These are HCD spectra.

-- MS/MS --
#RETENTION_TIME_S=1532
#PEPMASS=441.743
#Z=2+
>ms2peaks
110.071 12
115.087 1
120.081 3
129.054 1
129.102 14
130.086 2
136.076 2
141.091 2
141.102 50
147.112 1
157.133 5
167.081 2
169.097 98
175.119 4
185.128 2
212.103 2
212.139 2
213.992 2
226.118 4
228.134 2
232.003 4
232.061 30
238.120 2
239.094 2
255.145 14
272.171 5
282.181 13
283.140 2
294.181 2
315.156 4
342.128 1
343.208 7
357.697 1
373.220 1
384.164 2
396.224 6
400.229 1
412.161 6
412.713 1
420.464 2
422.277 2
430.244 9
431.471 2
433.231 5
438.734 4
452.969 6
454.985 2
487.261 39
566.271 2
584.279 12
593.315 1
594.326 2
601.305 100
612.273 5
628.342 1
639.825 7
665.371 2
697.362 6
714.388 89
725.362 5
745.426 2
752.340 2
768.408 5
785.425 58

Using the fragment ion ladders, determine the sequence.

Precursor neutral mass is 881.471 Da (m/z 441.743, charge state 2+).

From a start of water plus a proton (19.018), the y ions read from the C-terminal end:
y1 175.119: +156.101 = R
y2 272.171: +97.052 = P
y3 343.208: +71.037 = A
y4 430.244: +87.036 = S
y5 487.261: +57.017 = G
y6 601.305: +114.044 = N
y7 714.388: +113.083 = L/I
y8 785.425: +71.037 = A
From the last y ion up to MH+: 97.05 = P

b series | from N-terminus | start H+ (1.007):
b2 169.097: +168.090 = perhaps A + P (order unknown)
b3 282.181: +113.084 = L/I
b4 396.224: +114.043 = N

Match: PAINGSAPR, calculated mass 881.472 Da. Note that the steps do not separate L from I.

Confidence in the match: high, 99%
Explained peaks: y6 = 601.305; b2 = 169.097; y7 = 714.388; y8 = 785.425; a2 = 141.102; y5 = 487.261; y2-NH3 = 255.145; b3 = 282.181; y6-NH3 = 584.279; y4 = 430.244; y3 = 343.208; b4 = 396.224; y7-NH3 = 697.362; parent-NH3^2 = 433.231; y2 = 272.171; int AI-CO = 157.133; y1 = 175.119; int IN = 228.134; int AI = 185.128; y7^2 = 357.697